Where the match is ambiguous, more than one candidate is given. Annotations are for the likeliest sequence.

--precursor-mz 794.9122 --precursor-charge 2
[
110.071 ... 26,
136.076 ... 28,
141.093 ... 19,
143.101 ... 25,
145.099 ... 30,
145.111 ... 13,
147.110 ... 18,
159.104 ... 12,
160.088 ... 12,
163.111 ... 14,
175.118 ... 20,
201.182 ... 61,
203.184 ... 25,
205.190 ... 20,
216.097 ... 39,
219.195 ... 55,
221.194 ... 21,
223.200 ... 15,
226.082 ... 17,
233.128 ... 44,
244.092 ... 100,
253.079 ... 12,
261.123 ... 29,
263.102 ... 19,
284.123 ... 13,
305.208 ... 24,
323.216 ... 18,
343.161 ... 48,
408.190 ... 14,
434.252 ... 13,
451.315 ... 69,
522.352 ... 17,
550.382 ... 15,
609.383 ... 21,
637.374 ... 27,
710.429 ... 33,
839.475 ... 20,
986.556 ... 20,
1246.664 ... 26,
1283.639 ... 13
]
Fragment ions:
y1 +K(+304.21): 451.315
y2 +A: 522.352
y3 +S: 609.383
y4 +T: 710.429
y5 +E: 839.475
y6 +F: 986.556
y8 +PY: 1246.664
b2 +NE: 244.092
b3 +V: 343.161
b2-H2O: 226.082
a2: 216.097
internal-PY-CO: 233.128
internal-PY: 261.123
internal-PYF: 408.190
Y immonium: 136.076
Peptide candidates: {"NEVPYFETSAK(+304.21)": 0.99}
PTMs: an iTRAQ 8-plex tag on K11 | Monoisotopic mass: 1587.8087 Da | Precursor mass error: +0.7 ppm | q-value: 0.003 | From protein: Rab7 (D2DW56) | Protein positions: 147-157 | Protein's organism: Penaeus vannamei | Measured neutral mass: 1587.810 Da | Order taken from the database: N1-E2, P4-Y5

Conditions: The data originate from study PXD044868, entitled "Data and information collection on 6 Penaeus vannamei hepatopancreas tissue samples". The sample derives from Penaeus vannamei. Sample conditions: material: hepatopancreas; treatment: white spot syndrome virus infection; time: 12 h post infection. For digestion, trypsin was used. The peptides were measured on Q Exactive HF.